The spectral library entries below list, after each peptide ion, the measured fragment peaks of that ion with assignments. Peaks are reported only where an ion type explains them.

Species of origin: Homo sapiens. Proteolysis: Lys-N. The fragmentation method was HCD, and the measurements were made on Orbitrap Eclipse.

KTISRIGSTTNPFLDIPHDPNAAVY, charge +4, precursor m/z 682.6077
136.075 / 0.67 = Imm-Y
182.081 / 0.93 = y1
217.134 / 0.14 = PF-28 internal
235.120 / 0.14 = PH internal
245.127 / 0.11 = PF internal
281.149 / 0.34 = y2
283.140 / 0.15 = PNA internal
350.145 / 0.21 = PHD internal
523.299 / 0.11 = b10^2
561.242 / 0.16 = PHDPN internal
571.311 / 0.10 = b11-18^2
571.810 / 0.30 = b11-17^2
580.323 / 1.00 = b11^2
628.849 / 0.20 = b12^2
632.279 / 0.23 = PHDPNA internal
698.704 / 0.13 = b19^3
702.378 / 0.38 = b13^2
731.052 / 0.10 = b20^3
758.933 / 0.16 = b14^2
769.071 / 0.44 = b21^3
792.750 / 0.34 = b22^3
793.082 / 0.54 = b22^3 iso1
816.437 / 0.48 = b15^2
872.977 / 0.17 = b16^2
1039.034 / 0.12 = b19-17^2
1047.549 / 0.32 = b19^2
1142.630 / 0.14 = b11-17
1153.090 / 0.15 = b21^2
1159.645 / 0.60 = b11
1188.615 / 0.24 = b22^2
1224.140 / 0.21 = b23^2
1744.956 / 0.16 = b16
Estimated confidence: 0.99

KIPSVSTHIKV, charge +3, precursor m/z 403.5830
224.176 / 0.29 = b2-18
242.188 / 0.36 = b2
246.182 / 0.47 = y2
326.144 / 0.21 = STH internal
425.743 / 0.46 = b8^2
484.278 / 0.99 = y9^2
609.298 / 0.67 = PSVSTH internal
684.401 / 0.56 = y6
783.471 / 0.51 = y7
870.507 / 1.00 = y8
Estimated confidence: 0.99